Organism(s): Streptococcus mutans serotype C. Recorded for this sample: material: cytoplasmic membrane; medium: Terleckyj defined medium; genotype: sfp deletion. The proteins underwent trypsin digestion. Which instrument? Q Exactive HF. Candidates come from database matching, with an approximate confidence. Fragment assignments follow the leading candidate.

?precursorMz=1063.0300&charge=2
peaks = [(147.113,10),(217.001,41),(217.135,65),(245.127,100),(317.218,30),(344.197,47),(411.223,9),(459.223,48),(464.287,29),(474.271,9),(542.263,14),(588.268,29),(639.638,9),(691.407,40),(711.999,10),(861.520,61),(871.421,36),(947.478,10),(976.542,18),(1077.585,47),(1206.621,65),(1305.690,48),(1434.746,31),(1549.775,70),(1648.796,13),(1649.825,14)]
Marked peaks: 147.113 -> y1 +K, 317.218 -> y3 +GI, 464.287 -> y4 +F, 691.407 -> y7 +GGL, 861.520 -> y9 +GL, 976.542 -> y10 +D, 1077.585 -> y11 +T, 1206.621 -> y12 +E, 1305.690 -> y13 +V, 1434.746 -> y14 +E, 1549.775 -> y15 +D, 217.135 -> internal PF-CO, 245.127 -> internal PF, 344.197 -> internal PFV, 459.223 -> internal PFVD, 588.268 -> internal PFVDE
Peptide call: MTPFVDEVETDGLGGLFGIK
How sure: 0.99
Mods: none | Theoretical neutral mass: 2124.0449 Da | Precursor error: +0.3 ppm | Matched intensity: 82% | Organism: Streptococcus mutans